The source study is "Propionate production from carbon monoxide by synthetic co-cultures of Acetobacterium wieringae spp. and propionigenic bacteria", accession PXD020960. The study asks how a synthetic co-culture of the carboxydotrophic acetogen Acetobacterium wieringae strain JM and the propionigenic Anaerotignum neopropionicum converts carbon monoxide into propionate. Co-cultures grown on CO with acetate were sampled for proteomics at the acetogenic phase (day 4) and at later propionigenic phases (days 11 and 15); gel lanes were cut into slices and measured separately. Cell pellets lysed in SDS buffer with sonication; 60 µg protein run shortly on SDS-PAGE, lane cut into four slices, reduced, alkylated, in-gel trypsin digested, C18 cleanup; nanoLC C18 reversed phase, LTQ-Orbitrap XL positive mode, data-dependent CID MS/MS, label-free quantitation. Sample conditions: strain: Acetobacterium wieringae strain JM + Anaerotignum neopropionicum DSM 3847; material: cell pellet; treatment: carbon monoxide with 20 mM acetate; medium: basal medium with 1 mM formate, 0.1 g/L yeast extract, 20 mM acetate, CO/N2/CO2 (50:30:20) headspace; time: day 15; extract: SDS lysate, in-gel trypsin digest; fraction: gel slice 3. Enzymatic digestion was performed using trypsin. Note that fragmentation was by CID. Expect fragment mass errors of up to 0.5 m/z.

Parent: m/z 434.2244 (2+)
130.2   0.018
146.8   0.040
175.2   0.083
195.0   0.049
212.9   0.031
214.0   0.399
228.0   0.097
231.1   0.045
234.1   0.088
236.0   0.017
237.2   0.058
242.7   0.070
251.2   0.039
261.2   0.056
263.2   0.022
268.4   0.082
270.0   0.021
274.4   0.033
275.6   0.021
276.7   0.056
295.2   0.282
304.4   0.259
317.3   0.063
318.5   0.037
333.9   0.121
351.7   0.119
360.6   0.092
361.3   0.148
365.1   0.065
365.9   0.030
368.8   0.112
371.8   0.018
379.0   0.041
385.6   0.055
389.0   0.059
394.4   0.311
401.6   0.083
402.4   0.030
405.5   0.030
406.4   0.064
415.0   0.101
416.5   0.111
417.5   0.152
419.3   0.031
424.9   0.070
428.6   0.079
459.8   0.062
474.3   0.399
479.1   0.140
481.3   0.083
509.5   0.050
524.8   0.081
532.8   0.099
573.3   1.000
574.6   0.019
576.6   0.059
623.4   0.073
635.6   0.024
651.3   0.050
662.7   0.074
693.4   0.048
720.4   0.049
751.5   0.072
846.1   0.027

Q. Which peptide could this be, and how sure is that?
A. {"FM[Oxidation]VIGER": "99%"}

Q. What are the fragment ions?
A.
* 175.2 = y1
* 304.4 = y2
* 361.3 = y3
* 474.3 = y4
* 573.3 = y5
* 720.4 = y6
* 295.2 = b2
* 394.4 = b3
* 693.4 = b6

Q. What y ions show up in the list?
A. y1, y2, y3, y4, y5 and y6.

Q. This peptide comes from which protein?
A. Dihydropteroate synthase (LNN31_14565, A0ABY6HBW7, Acetobacterium wieringae), residues 4 to 10 (shared; other genes: 2).

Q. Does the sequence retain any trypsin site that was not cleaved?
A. None were missed.